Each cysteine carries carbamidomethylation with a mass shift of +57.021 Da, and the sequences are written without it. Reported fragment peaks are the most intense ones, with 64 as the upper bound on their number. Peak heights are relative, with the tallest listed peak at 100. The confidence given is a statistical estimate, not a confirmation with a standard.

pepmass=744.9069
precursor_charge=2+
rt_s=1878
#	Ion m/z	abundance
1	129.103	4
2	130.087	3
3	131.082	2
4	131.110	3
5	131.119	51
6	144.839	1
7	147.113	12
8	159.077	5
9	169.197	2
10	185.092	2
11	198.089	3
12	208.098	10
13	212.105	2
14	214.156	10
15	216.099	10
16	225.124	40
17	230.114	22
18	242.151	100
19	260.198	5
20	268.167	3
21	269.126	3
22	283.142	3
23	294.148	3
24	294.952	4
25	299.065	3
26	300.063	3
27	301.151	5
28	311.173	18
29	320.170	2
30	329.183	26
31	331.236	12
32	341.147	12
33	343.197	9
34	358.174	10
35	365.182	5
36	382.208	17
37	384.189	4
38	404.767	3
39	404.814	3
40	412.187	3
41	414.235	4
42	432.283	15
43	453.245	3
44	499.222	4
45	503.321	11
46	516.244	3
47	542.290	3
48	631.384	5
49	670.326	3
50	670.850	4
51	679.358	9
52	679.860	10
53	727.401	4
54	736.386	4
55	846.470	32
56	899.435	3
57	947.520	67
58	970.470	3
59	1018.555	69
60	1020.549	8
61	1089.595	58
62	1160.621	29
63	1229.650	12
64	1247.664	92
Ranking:
1. LQSAAATTNQATALK	secure, 99%
Modifications: none | Formula: C62H109N19O23 | Precursor error: +3.3 ppm | Share of listed intensity explained: 82% | Cleavages seen: 12 of 14 | Protein match: Ameloblastin (AMBN, Q9NP70) | Location: 127-141 | Protein's organism: Homo sapiens | Precursor neutral mass: 1487.799 Da
Peak identities:
- y(1)-H2O, 129.103
- y(1)-NH3, 130.087
- SA-CO internal, 131.082
- y(1), 147.113
- SA internal, 159.077
- QS-H2O internal, 198.089
- SAA-H2O internal, 212.105
- a(2), 214.156
- QS internal, 216.099
- b(2)-NH3, 225.124
- SAA internal, 230.114
- b(2), 242.151
- y(2), 260.198
- QAT-H2O internal, 283.142
- QAT internal, 301.151
- b(3)-H2O, 311.173
- b(3), 329.183
- y(3), 331.236
- QSAA internal, 358.174
- b(4)-H2O, 382.208
- y(4), 432.283
- b(5)-H2O, 453.245
- y(5), 503.321
- b(6), 542.290
- y(6), 631.384
- y(14)-H2O(2+), 679.358
- y(14)-H2O(2+) M+1, 679.860
- p-NH3(2+), 736.386
- y(8), 846.470
- y(9), 947.520
- y(10), 1018.555
- y(11), 1089.595
- y(12), 1160.621
- y(13)-H2O, 1229.650
- y(13), 1247.664

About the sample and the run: Organism of origin: Homo sapiens. MS/MS fragmentation: HCD.